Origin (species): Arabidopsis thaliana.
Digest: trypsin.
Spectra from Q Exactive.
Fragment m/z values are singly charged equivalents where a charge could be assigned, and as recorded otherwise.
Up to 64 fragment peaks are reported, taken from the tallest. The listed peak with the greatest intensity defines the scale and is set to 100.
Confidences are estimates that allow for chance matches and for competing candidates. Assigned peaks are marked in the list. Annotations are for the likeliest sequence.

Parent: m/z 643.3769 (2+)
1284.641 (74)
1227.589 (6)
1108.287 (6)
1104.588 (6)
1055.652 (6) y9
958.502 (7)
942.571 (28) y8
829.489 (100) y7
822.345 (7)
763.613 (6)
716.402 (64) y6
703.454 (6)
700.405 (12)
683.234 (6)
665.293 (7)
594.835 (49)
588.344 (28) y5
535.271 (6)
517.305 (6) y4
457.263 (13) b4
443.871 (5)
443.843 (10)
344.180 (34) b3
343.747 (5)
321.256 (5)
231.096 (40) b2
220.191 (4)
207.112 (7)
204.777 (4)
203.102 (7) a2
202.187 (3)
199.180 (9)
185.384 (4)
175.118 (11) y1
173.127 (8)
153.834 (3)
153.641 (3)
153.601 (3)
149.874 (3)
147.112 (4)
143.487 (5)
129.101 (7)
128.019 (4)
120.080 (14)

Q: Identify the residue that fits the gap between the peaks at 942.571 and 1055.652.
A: Peak-to-peak difference 113.081; matches leucine or isoleucine (L/I), residue mass 113.084.

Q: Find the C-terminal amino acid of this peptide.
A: Residue: arginine (R).

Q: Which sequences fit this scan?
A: TELLIQAQLTR (99%)

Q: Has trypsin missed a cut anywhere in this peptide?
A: None present.

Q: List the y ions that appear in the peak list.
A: y1, y4, y5, y6, y7, y8 and y9.

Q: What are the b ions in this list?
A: b2, b3 and b4.

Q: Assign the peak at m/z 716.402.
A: The signal at m/z 716.402 corresponds to y6, namely the last 6 residues (QAQLTR), charge 1+.